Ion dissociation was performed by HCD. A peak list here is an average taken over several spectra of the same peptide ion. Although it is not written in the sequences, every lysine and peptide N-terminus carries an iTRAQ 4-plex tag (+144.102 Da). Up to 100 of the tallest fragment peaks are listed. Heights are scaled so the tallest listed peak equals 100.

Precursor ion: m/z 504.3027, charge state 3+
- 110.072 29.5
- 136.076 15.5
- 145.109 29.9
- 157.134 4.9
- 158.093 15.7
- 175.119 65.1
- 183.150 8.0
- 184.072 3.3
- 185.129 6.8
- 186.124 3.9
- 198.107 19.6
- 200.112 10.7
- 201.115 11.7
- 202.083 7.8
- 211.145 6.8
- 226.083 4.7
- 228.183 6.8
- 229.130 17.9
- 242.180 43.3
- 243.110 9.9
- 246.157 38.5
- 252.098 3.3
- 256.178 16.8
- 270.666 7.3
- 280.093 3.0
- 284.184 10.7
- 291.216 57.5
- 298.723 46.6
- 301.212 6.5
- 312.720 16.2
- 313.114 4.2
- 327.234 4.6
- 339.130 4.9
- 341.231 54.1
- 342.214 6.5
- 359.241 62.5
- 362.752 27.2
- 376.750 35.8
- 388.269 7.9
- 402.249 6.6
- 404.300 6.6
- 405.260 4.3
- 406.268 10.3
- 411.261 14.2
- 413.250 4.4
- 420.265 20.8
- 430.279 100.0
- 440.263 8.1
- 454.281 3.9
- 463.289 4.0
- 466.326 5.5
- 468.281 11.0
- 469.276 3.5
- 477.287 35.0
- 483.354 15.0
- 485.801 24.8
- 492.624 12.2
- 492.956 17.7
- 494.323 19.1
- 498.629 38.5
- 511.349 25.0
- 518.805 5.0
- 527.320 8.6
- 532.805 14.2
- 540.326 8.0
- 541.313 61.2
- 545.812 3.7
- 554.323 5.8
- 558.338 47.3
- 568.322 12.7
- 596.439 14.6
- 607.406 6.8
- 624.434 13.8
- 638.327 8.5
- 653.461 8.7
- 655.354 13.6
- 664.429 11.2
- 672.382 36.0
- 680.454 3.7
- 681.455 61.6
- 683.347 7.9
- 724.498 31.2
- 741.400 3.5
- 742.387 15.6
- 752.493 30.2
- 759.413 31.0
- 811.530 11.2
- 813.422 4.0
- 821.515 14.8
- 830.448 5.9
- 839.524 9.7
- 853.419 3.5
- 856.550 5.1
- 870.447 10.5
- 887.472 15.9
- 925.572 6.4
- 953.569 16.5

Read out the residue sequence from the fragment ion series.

The 3+ precursor ion, m/z 504.3027, has neutral mass 1509.886 Da.

From a start of water plus a proton (19.018), the y ions read from the C-terminal end:
y1 175.119: +156.101 = R
y2 246.157: +71.038 = A
y3 359.241: +113.084 = L/I
y4 430.279: +71.038 = A
y5 558.338: +128.059 = Q
y6 672.382: +114.044 = N
y7 759.413: +87.031 = S
y8 830.448: +71.035 = A
y9 887.472: +57.024 = G
Remainder from the last y ion to MH+: 623.42 = residues not identified by this step

b ions in order from the N-terminus, measured from a proton (1.007):
b1 301.212: +300.205 = R with the terminal +144.10
b3 511.349: +210.137 = a mass that would fit L/I + P
b4 624.434: +113.085 = L/I
b5 681.455: +57.021 = G
b6 752.493: +71.038 = A
b7 839.524: +87.031 = S
b8 953.569: +114.045 = N

From these steps alone: R(210.137 Da)LGASNQALAR. Each L may be isoleucine.

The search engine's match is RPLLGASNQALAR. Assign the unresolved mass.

210.137 = PL (calculated 210.137)
The whole peptide comes to 1509.886 Da, against 1509.886 measured.

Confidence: 99%
Marked peaks: 430.279 y4, 175.119 y1, 359.241 y3, 681.455 b5, 541.313 b9^2+, 341.231 b5^2+, 558.338 y5, 246.157 y2, 498.629 p-17^3+, 672.382 y6, 376.750 b6^2+, 477.287 b8^2+, 724.498 a6, 759.413 y7, 752.493 b6, 145.109 tag ion, 511.349 b3, 420.265 b7^2+, 494.323 b3-17, 229.130 y2-17, 256.178 b3^2+, 953.569 b8, 312.720 b4^2+, 887.472 y9, 158.093 y1-17, 742.387 y7-17, 483.354 a3, 821.515 b7-18, 596.439 a4, 532.805 b9-17^2+, 411.261 b7-18^2+, 624.434 b4, 655.354 y6-17, 568.322 b10-17^2+, 664.429 b5-17, 811.530 a7, 468.281 b8-18^2+, 870.447 y9-17, 243.110 int NQ, 839.524 b7, 653.461 a5, 183.150 int PL-28, 202.083 int SN, 211.145 int PL, 607.406 b4-17, 185.129 int AL, 301.212 b1, 342.214 y3-17, 925.572 a8, 830.448 y8, 157.134 int AL-28, 413.250 y4-17, 813.422 y8-17, 741.400 y7-18, 184.072 int SN-18